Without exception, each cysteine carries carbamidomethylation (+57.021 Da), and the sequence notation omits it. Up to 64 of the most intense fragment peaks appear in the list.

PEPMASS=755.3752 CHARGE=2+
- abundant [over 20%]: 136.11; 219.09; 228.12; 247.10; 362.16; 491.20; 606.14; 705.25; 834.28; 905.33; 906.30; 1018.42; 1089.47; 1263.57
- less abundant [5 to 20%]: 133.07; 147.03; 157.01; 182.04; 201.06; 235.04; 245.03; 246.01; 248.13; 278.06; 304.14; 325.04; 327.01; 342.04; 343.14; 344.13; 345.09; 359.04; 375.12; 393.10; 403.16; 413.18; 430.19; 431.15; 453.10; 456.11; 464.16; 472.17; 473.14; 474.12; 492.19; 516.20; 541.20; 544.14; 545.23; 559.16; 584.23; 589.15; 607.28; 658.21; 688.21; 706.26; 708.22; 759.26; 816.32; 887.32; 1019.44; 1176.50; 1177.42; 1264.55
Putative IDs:
1. VFSSAIAEVDENTK | high
Modified residues: none | Precursor mass error: -0.0 ppm | Share of listed intensity explained: 68% | Bonds covered: 12 of 13 | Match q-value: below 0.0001 | Source protein: Nitrogenase-stabilizing/protective protein NifW (nifW, Q9KJL4) | Location: 39-52 | Measured neutral mass: 1508.736 Da
Peak annotations: 147.03: y1; 219.09: a2; 247.10: b2; 248.13: y2; 344.13: y3-H2O; 345.09: y3-NH3; 362.16: y3; 393.10: a4; 403.16: b4-H2O; 464.16: a5; 473.14: y4-H2O; 474.12: b5-H2O or y4-NH3; 491.20: y4; 492.19: b5; 545.23: y10++; 589.15: y5-NH3; 606.14: y5; 607.28: y5 M+1; 658.21: b7-H2O; 688.21: y6-NH3; 705.25: y6; 706.26: y6 M+1; 816.32: y7-H2O; 834.28: y7; 887.32: y8-H2O; 905.33: y8; 906.30: y8 M+1; 1018.42: y9; 1089.47: y10; 1176.50: y11; 1177.42: y11 M+1; 1263.57: y12; 1264.55: y12 M+1

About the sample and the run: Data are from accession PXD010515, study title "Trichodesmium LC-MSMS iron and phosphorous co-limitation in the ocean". Taxon: Trichodesmium erythraeum IMS101. Sample conditions: strain: IMS101. Protein digestion was performed with trypsin. The spectra were recorded on Orbitrap Fusion. MS2 resolution: low (0.5 m/z tolerance).